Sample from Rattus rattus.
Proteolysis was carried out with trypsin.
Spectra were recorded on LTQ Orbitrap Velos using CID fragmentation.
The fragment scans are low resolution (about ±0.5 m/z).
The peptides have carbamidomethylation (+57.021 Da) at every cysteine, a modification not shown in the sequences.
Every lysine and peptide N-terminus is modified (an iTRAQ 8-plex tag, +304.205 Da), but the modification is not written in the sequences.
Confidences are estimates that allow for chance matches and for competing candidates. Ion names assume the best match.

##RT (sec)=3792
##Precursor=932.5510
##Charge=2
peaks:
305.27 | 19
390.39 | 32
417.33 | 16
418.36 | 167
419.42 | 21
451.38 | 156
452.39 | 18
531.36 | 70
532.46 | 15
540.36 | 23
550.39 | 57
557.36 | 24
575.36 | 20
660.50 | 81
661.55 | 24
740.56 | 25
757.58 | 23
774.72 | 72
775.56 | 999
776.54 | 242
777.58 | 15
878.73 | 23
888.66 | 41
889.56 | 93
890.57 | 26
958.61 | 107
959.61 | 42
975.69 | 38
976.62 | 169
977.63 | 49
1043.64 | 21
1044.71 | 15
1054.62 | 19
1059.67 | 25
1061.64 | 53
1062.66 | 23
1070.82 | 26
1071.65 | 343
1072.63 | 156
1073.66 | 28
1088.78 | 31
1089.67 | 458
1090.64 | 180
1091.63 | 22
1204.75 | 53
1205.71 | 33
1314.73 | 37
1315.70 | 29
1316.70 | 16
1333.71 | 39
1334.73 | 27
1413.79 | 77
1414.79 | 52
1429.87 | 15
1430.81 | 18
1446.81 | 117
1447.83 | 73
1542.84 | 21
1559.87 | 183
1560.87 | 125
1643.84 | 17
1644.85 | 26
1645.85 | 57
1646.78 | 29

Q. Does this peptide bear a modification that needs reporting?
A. No, none to report.

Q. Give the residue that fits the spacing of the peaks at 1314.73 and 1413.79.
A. Here the gap is 99.06, a match for valine (V) with its residue mass of 99.07.

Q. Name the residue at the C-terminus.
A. That is lysine (K).

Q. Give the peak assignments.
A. 390.39 a1 | 418.36 b1 | 419.42 b1 13C | 451.38 y1 | 452.39 y1 13C | 531.36 b2 | 550.39 y2 | 660.50 b3 | 775.56 y4 | 776.54 y4 13C | 888.66 y5 | 889.56 b5 | 890.57 b5 13C | 958.61 b6-H2O or y6-NH3 | 975.69 y6 | 976.62 b6 | 977.63 b6 13C | 1061.64 a7 | 1071.65 b7-H2O | 1089.67 y7 | 1090.64 y7 13C | 1204.75 y8 | 1205.71 y8 13C | 1314.73 b9 | 1333.71 y9 | 1334.73 y9 13C | 1413.79 b10 | 1414.79 b10 13C | 1429.87 y10-NH3 | 1446.81 y10 | 1447.83 y10 13C

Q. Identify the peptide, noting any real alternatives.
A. ILEDNSIPQVK - 0.99

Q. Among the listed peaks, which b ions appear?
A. b1, b2, b3, b5, b6, b9 and b10.

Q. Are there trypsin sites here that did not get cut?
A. Missed sites: 0.

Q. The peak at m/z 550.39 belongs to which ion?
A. Ion: y2. m/z: 550.39. Corresponds to the last 2 residues (VK), charge 1+.